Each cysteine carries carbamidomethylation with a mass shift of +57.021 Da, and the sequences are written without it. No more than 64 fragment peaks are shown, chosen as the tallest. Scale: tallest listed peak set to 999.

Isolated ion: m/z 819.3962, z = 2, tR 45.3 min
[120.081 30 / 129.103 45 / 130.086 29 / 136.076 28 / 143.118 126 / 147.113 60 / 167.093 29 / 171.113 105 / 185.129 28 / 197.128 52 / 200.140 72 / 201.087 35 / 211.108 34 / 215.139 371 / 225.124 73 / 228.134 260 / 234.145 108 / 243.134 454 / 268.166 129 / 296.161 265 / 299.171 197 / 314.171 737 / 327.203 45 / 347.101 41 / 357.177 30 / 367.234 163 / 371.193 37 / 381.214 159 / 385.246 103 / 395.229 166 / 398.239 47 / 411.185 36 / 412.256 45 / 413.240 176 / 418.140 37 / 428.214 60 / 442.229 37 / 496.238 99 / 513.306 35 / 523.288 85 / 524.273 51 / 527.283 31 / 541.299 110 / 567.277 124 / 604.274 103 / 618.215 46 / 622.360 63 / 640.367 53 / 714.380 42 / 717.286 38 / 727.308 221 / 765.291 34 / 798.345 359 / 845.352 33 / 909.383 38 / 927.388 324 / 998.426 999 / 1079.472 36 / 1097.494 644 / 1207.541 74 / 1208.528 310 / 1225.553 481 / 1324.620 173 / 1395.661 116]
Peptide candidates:
#1 ELAVQVAEACADFSK (prob. 99%)
Mods: only the fixed ones
Formula: C70H112N18O25S
Mass error: +0.7 ppm
Share of listed intensity explained: 91%
Cleavages seen: 13 of 14
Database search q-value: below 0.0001
From protein: ATP-dependent RNA helicase DeaD (deaD, A0A6L9JST2)
Location: 86-100
Neutral mass: 1636.778 Da
Peak labels:
120.081 → F immonium
129.103 → y1-H2O
130.086 → y1-NH3
143.118 → internal AV-CO
147.113 → y1
171.113 → internal AV
185.129 → internal LA
200.140 → internal VQ-CO
201.087 → internal AE
215.139 → a2
225.124 → b2-H2O
228.134 → internal VQ
234.145 → y2
243.134 → b2
296.161 → b3-H2O
299.171 → internal AVQ
314.171 → b3
327.203 → internal VQV
347.101 → internal CAD
371.193 → internal VAEA
381.214 → y3
385.246 → a4
395.229 → b4-H2O
398.239 → internal AVQV
412.256 → internal LAVQ
413.240 → b4
418.140 → internal ACAD
428.214 → internal QVAE
496.238 → y4
513.306 → a5
523.288 → b5-H2O
524.273 → b5-NH3
541.299 → b5
567.277 → y5
604.274 → y11-H2O++
622.360 → b6-H2O
640.367 → b6
727.308 → y6
798.345 → y7
909.383 → y8-H2O
927.388 → y8
998.426 → y9
1097.494 → y10
1207.541 → y11-H2O
1208.528 → y11-NH3
1225.553 → y11
1324.620 → y12
1395.661 → y13

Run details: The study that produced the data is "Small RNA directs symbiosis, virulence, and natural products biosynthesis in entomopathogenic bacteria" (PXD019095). The material is from Photorhabdus laumondii. Cleavage enzyme: trypsin. Data acquired on Q Exactive.